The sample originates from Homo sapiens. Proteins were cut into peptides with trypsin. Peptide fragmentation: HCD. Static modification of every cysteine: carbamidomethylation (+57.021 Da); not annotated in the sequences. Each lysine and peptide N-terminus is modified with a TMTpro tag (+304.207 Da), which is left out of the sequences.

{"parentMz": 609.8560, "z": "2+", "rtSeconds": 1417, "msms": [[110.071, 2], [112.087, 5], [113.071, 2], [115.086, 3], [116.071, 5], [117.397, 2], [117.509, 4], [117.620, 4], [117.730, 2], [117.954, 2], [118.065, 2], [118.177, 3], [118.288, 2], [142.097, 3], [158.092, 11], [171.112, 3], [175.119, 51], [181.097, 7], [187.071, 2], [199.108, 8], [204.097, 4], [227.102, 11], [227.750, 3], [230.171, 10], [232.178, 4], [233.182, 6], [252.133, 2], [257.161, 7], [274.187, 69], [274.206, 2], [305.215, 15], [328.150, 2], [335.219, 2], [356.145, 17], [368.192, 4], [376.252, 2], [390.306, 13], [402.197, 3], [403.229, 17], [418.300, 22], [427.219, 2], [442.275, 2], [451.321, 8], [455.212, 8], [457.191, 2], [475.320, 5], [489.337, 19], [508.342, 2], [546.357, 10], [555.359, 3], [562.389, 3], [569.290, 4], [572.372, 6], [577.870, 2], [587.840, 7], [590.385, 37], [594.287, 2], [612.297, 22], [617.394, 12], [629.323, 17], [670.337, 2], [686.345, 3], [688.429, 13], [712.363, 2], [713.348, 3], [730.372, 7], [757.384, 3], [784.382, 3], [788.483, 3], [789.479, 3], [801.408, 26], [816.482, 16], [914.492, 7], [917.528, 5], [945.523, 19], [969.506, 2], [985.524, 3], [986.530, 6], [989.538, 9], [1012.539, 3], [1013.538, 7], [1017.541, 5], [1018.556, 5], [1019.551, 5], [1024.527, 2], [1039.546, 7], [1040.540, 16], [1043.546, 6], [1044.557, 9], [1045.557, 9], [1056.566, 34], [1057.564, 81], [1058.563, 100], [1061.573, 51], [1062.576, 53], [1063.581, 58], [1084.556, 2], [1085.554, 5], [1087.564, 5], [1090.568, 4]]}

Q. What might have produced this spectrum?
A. {"IATPEEVR": 0.99}

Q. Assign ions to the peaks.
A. R-17 immonium = 112.087 | y1-17 = 158.092 | y1 = 175.119 | y2-17 = 257.161 | y2 = 274.187 | tag ion = 305.215 | int. TPE = 328.150 | int. PEE = 356.145 | a1 = 390.306 | y3 = 403.229 | b1 = 418.300 | int. PEEV = 455.212 | int. TPEE = 457.191 | b2 = 489.337 | a3 = 562.389 | b3-18 = 572.372 | b3 = 590.385 | y5-17 = 612.297 | y5 = 629.323 | y6-18 = 712.363 | y6-17 = 713.348 | y6 = 730.372 | y7-17 = 784.382 | a5 = 788.483 | y7 = 801.408 | b5 = 816.482 | a6 = 917.528 | b6 = 945.523

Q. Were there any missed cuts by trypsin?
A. The peptide contains none.

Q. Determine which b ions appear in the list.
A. b1, b2, b3, b5 and b6.

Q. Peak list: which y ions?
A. y1, y2, y3, y5, y6 and y7.

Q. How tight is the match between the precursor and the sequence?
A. The error is +2.8 ppm, given a calculated m/z of 609.8543.